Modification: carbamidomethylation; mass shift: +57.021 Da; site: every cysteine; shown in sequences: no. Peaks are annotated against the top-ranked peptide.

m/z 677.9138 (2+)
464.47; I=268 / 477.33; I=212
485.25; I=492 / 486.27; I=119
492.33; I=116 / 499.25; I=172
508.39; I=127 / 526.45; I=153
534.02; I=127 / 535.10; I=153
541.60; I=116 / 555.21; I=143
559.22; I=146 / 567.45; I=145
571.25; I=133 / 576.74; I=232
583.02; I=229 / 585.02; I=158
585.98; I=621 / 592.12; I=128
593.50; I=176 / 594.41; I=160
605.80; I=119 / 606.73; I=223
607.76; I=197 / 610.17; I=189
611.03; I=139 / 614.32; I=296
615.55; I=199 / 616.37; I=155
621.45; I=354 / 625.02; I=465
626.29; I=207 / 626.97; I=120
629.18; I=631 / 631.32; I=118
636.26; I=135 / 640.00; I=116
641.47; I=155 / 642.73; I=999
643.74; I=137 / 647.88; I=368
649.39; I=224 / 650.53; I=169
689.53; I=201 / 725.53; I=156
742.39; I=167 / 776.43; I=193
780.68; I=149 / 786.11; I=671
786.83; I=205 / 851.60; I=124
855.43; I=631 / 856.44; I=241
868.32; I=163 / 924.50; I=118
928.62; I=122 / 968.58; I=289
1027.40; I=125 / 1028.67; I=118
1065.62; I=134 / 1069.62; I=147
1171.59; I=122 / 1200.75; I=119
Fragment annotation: 477.33 (y3), 614.32 (y4), 742.39 (y5), 855.43 (y6), 968.58 (y7), 485.25 (y7++), 1069.62 (y8), 585.98 (y9++), 621.45 (y10++), 1200.75 (b10), 856.44 (y6 isotope)
Proposed peptide: LATTILQHWK(+8)K(+8) [firm]
Modified residues: a heavy SILAC label on K10 and a heavy SILAC label on K11; Elemental formula: C51[13C]12H103N13[15N]4O15; Theoretical neutral mass: 1353.8104 Da; Error: +2.0 ppm; Explained intensity: 25%; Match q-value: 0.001; Protein: DNA-dependent protein kinase catalytic subunit (PRKDC, P78527); Protein positions: 1618-1628; Protein's organism: Homo sapiens

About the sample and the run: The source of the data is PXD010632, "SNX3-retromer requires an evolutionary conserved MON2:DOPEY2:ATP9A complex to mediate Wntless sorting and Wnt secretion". Sampled organism(s): Homo sapiens. Conditions of this sample: strain: RPE-1; material: cell lysate; extract: GFP nanotrap immunoprecipitation; silac channels: GFP (light), GFP-SNX3 (medium), GFP-SNX12 (heavy). The enzyme used for digestion was trypsin. Fragmentation by CID; spectra measured on LTQ Orbitrap Velos. The fragment scans are low resolution (about ±0.5 m/z).